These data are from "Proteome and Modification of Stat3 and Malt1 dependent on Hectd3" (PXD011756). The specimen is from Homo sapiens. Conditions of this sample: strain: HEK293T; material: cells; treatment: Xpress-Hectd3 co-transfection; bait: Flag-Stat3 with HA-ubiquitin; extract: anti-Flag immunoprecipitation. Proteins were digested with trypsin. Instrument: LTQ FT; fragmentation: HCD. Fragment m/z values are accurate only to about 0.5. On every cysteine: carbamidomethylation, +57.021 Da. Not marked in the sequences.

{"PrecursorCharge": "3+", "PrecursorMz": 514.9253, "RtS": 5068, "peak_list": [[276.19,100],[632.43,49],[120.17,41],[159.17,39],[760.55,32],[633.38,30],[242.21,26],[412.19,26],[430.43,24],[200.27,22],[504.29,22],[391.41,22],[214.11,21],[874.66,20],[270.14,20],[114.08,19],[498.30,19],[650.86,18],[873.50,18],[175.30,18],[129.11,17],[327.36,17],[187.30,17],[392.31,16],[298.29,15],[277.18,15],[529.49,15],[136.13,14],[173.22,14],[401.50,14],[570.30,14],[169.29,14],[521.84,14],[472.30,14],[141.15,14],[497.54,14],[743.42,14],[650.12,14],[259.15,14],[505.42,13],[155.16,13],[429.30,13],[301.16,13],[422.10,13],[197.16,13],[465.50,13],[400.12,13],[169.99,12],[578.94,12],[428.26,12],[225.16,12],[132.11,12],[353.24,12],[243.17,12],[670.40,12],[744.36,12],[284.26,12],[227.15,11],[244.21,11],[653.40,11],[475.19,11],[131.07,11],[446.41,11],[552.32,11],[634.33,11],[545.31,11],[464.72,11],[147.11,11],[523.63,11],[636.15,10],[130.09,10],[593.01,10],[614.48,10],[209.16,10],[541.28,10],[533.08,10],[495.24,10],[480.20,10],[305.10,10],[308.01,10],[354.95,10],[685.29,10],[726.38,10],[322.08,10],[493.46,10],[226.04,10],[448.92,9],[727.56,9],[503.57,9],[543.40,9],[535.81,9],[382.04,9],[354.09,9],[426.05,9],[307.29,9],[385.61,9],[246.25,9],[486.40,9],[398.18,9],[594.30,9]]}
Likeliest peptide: (ac)-AQWNQLQQLDTR
Estimated probability: 99%
Competing matches: none
Monoisotopic mass: 1541.7587 Da; Precursor error: -3.0 ppm; Share of listed intensity explained: 24%; Bonds covered: 10 of 11; Source protein: Signal transducer and activator of transcription 3 (STAT3, P40763); Location: 2-13; Organism: Homo sapiens; Observed mass: 1541.754 Da; Order taken from the database: N4-Q5
Marked peaks: [(276.19, "y2"), (632.43, "y5"), (159.17, "imm W"), (760.55, "y6"), (242.21, "b2"), (504.29, "y4"), (391.41, "y3"), (114.08, "b1"), (873.50, "y7"), (175.30, "y1"), (428.26, "b3"), (670.40, "b5")]